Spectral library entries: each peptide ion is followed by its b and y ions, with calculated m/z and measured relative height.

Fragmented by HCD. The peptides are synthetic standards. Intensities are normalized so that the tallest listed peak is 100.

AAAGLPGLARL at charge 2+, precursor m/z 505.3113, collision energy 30
132.102 [3] "y1"
143.081 [8] "b2"
214.119 [3] "b3"
271.140 [17] "b4"
313.703 [19] "y6++"
370.245 [1] "y7++"
384.224 [9] "b5"
529.346 [4] "y5"
626.398 [100] "y6"
739.482 [3] "y7"
796.504 [10] "y8"
867.541 [7] "y9"

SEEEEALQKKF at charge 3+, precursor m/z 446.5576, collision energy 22
166.086 [2] "y1"
217.082 [24] "b2"
294.181 [1] "y2"
346.124 [2] "b3"
367.732 [3] "y6++"
422.276 [1] "y3"
432.253 [3] "y7++"
496.774 [12] "y8++"
550.335 [2] "y4"
561.295 [100] "y9++"
625.817 [13] "y10++"
734.456 [1] "y6"
863.499 [1] "y7"

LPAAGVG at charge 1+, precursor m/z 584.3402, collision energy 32
175.108 [11] "y2"
211.144 [85] "b2"
232.129 [8] "y3"
282.181 [99] "b3"
303.166 [22] "y4"
353.218 [63] "b4"
374.203 [3] "y5"
410.240 [60] "b5"
471.256 [100] "y6"
509.308 [60] "b6"

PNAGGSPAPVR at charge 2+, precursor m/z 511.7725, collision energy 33
175.119 [21] "y1"
212.103 [96] "b2"
270.169 [6] "y5++"
283.140 [35] "b3"
313.685 [1] "y6++"
340.162 [4] "b4"
371.240 [16] "y3"
397.183 [1] "b5"
442.277 [5] "y4"
463.246 [4] "y10++"
484.215 [6] "b6"
539.330 [85] "y5"
626.362 [17] "y6"
652.305 [1] "b8"
683.383 [33] "y7"
740.405 [81] "y8"
811.442 [100] "y9"
925.485 [66] "y10"

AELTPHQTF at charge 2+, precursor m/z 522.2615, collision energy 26
166.086 [21] "y1"
201.087 [100] "b2"
267.134 [6] "y2"
314.171 [21] "b3"
365.680 [2] "y6++"
395.193 [5] "y3"
415.219 [17] "b4"
422.222 [17] "y7++"
439.722 [2] "b8++"
486.743 [3] "y8++"
532.251 [26] "y4"
629.304 [98] "y5"
649.330 [1] "b6"
730.352 [50] "y6"
777.389 [2] "b7"
843.436 [78] "y7"
972.479 [4] "y8"

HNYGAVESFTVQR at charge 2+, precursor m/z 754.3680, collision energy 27
175.119 [10] "y1"
252.109 [100] "b2"
303.178 [6] "y2"
402.246 [3] "y3"
415.172 [22] "b3"
472.194 [7] "b4"
503.294 [6] "y4"
543.231 [15] "b5"
628.817 [1] "y11++"
642.299 [13] "b6"
650.362 [6] "y5"
685.839 [7] "y12++"
737.394 [23] "y6"
771.342 [9] "b7"
858.374 [3] "b8"
866.437 [31] "y7"
965.505 [26] "y8"
1005.442 [2] "b9"
1036.542 [12] "y9"
1093.564 [55] "y10"
1106.490 [2] "b10"
1205.559 [2] "b11"
1256.627 [87] "y11"
1333.617 [3] "b12"
1370.670 [44] "y12"